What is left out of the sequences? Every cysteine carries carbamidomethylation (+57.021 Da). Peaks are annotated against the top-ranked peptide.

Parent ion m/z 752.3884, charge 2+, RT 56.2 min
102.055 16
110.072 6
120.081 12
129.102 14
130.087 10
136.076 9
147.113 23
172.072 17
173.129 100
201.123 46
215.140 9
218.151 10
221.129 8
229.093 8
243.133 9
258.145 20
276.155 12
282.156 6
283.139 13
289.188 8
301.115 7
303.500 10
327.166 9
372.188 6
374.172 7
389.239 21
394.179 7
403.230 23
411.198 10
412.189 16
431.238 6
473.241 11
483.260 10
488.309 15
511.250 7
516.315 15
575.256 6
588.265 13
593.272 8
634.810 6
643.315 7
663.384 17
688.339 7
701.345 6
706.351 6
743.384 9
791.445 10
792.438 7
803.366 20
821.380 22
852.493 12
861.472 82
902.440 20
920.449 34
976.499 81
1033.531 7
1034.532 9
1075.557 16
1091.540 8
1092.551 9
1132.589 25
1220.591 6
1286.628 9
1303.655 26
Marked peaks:
* 102.055 = imm. E
* 120.081 = imm. F
* 129.102 = y1-18
* 130.087 = y1-17
* 147.113 = y1
* 172.072 = GN internal
* 173.129 = a2
* 201.123 = b2
* 215.140 = IE-28 internal
* 229.093 = GNG internal
* 243.133 = IE internal
* 258.145 = b3
* 276.155 = y2
* 372.188 = b4
* 374.172 = PFE internal
* 389.239 = y3
* 411.198 = b5-18
* 431.238 = y7(2+)
* 473.241 = PFEV internal
* 488.309 = y4
* 511.250 = b6-17
* 743.384 = parent-18(2+)
* 861.472 = y7
* 976.499 = y8
* 1132.589 = y10
* 1286.628 = y12-17
* 1303.655 = y12
Peptide: SLGNGVDPFEVIEK (confident, 99%)
Mods: none; Chemical formula: C67H106N16O23; Precursor mass error: +0.4 ppm; Explained intensity: 60%; Protein: Valine--tRNA ligase (valS, A0ABT6TDE8); Residues: 531-544; Order not fixed by the main ion series: S1-L2, G5-V6, P8-E10

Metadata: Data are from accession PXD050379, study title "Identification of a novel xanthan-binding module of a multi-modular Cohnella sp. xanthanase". The sample originates from Cohnella sp. The sample: strain: 56 VKM B-36720; genome: JAZDQE000000000; material: culture supernatant (secretome); extract: in-gel tryptic digest. Digestion enzyme: trypsin. Note that the data were acquired on Q Exactive HF with HCD fragmentation.